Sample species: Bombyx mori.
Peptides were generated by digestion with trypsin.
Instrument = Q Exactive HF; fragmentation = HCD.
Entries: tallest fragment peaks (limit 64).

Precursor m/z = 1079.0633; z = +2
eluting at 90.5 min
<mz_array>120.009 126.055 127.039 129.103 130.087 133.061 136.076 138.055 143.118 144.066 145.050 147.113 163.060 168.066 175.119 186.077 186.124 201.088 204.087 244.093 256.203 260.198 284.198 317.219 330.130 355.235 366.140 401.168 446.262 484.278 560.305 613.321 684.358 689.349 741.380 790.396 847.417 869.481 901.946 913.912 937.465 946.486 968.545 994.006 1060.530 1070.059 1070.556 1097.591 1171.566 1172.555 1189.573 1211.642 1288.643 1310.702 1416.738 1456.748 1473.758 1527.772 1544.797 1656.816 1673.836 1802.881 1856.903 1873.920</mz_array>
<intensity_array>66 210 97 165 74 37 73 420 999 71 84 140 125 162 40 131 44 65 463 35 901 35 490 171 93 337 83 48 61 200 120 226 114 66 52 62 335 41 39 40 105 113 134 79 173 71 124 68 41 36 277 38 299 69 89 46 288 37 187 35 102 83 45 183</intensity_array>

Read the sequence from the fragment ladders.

Precursor: m/z 1079.0633; charge: 2+; neutral mass: 2156.112 Da.

y series (read from the C-terminus; start 19.018, water plus a proton):
y1 147.113: +128.095 = K
y2 260.198: +113.085 = L/I
y3 317.219: +57.021 = G
y4 446.262: +129.043 = E
y5 560.305: +114.043 = N
y6 689.349: +129.044 = E
y7 790.396: +101.047 = T
y8 847.417: +57.021 = G
y9 946.486: +99.069 = V
y10 1060.530: +114.044 = N
y11 1189.573: +129.043 = E
y12 1288.643: +99.070 = V
y13 1416.738: +128.095 = K
y14 1473.758: +57.020 = G
y15 1544.797: +71.039 = A
y16 1673.836: +129.039 = E
y17 1802.881: +129.045 = E
y18 1873.920: +71.039 = A
Beyond the last y ion, up to the whole peptide (MH+): 283.20 = a gap that this step does not resolve

From the N-terminus, the b series, with one proton (1.007) as its origin:
b? 284.198: +283.191 = a gap that this step does not resolve
b? 355.235: +71.037 = A
b? 484.278: +129.043 = E
b? 613.321: +129.043 = E
b? 684.358: +71.037 = A
b? 741.380: +57.022 = G
b? 869.481: +128.101 = K
b? 968.545: +99.064 = V
b? 1097.591: +129.046 = E
b? 1310.702: +213.111 = tentatively G + R, or N + V, order unknown

Partial sequence: <gap 283.191>AEEAGKVENVGTENEGLK. Leu and Ile weigh the same, so both are written L.

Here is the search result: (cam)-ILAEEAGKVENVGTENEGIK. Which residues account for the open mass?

Gap 283.191 -> (cam)-IL (283.190)
Total: 2156.096 Da calculated, 2156.112 Da from the precursor.

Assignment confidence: fairly confident, 85%
Labelled peaks:
129.103 y1-H2O+
130.087 y1-NH3+
143.118 a1+
147.113 y1+
186.124 GK internal
201.088 AE internal
244.093 EN internal
256.203 a2+
260.198 y2+
284.198 b2+
317.219 y3+
330.130 AEE internal
355.235 b3+
401.168 AEEA internal
446.262 y4+
484.278 b4+
560.305 y5+
613.321 b5+
684.358 b6+
689.349 y6+
741.380 b7+
790.396 y7+
847.417 y8+
869.481 b8+
901.946 y17++
937.465 y18++
946.486 y9+
968.545 b9+
994.006 y19++
1060.530 y10+
1070.059 prec-H2O++
1070.556 prec-H2O++ iso1
1097.591 b10+
1171.566 y11-H2O+
1172.555 y11-NH3+
1189.573 y11+
1288.643 y12+
1310.702 b12+
1416.738 y13+
1473.758 y14+
1527.772 y15-NH3+
1544.797 y15+
1656.816 y16-NH3+
1673.836 y16+
1802.881 y17+
1856.903 y18-NH3+
1873.920 y18+